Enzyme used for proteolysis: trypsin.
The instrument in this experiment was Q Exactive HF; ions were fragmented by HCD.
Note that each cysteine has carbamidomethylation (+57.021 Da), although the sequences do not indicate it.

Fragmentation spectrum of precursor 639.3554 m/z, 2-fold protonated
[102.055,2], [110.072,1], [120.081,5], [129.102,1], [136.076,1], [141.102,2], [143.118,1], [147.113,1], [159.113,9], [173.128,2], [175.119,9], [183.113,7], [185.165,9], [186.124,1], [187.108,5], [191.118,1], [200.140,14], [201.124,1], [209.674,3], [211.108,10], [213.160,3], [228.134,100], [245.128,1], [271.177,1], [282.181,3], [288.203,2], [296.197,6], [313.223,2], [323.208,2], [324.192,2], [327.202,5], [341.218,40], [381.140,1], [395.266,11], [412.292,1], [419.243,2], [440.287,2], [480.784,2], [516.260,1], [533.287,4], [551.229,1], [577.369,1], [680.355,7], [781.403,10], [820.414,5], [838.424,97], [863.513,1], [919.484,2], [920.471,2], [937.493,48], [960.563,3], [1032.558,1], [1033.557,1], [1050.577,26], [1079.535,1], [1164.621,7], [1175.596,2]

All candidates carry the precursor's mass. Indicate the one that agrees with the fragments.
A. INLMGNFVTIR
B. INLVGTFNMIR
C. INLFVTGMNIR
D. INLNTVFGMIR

B: INLVGTFNMIR. Per candidate, the matched b and y ions number 7 for A, 13 for B, 8 for C and 8 for D.

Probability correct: 99%
Fragment annotation:
- 120.081: imm F
- 175.119: y_1
- 185.165: LV-CO internal
- 200.140: a_2
- 211.108: b_2-NH3
- 213.160: LV internal
- 228.134: b_2
- 271.177: y_2-NH3
- 288.203: y_2
- 313.223: a_3
- 323.208: b_3-H2O
- 324.192: b_3-NH3
- 327.202: NLV internal
- 341.218: b_3
- 412.292: a_4
- 419.243: y_3
- 440.287: b_4
- 516.260: y_4-NH3
- 533.287: y_4
- 680.355: y_5
- 781.403: y_6
- 820.414: y_7-H2O
- 838.424: y_7
- 919.484: y_8-H2O
- 920.471: y_8-NH3
- 937.493: y_8
- 1032.558: y_9-H2O
- 1033.557: y_9-NH3
- 1050.577: y_9
- 1164.621: y_10